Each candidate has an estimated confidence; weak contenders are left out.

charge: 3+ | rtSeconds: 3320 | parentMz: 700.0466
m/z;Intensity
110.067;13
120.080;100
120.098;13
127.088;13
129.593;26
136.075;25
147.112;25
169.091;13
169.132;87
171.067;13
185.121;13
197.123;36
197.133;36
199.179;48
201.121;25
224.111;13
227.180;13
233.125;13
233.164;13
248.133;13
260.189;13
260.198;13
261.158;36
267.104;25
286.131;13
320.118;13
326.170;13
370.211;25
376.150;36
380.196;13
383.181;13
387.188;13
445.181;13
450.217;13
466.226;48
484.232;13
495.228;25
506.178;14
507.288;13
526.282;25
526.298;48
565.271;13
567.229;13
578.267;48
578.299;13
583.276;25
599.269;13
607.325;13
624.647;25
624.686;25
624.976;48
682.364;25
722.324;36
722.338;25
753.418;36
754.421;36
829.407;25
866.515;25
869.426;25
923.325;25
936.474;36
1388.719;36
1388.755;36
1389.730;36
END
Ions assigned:
m/z 120.080: imm F
m/z 136.075: imm Y
m/z 147.112: y1+
m/z 199.179: a2+
m/z 227.180: b2+
m/z 260.198: y2+
m/z 326.170: int(PVE)
m/z 376.150: int(PYD)
m/z 380.196: int(IHE)
m/z 387.188: int(VEGT)
m/z 484.232: int(PVEGT)
m/z 507.288: y8++
m/z 526.298: y4+
m/z 624.647: y16+++
m/z 624.976: y16+++ M+1
m/z 753.418: y6+
m/z 829.407: y14-H2O++
m/z 866.515: y7+
m/z 936.474: y16++
m/z 1388.719: y11+
m/z 1389.730: y11+ M+1
Proposed sequence: ILPVEGTPYDFLNIHEIK, 0.90
PTMs: none
Molecular formula: C99H152N22O28
Monoisotopic mass: 2097.1146 Da
Mass error: +1.6 ppm
Share of listed intensity explained: 39%
Bonds covered: 8 of 17
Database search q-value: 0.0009

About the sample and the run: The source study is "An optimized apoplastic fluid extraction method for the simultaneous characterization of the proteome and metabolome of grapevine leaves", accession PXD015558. Species sampled: Vitis vinifera. Sample conditions: material: leaf apoplastic fluid; extract: apoplastic proteins, methanol/ammonium acetate precipitated, in-gel trypsin digest. The enzyme used for digestion was trypsin. Instrument of acquisition: TripleTOF 6600.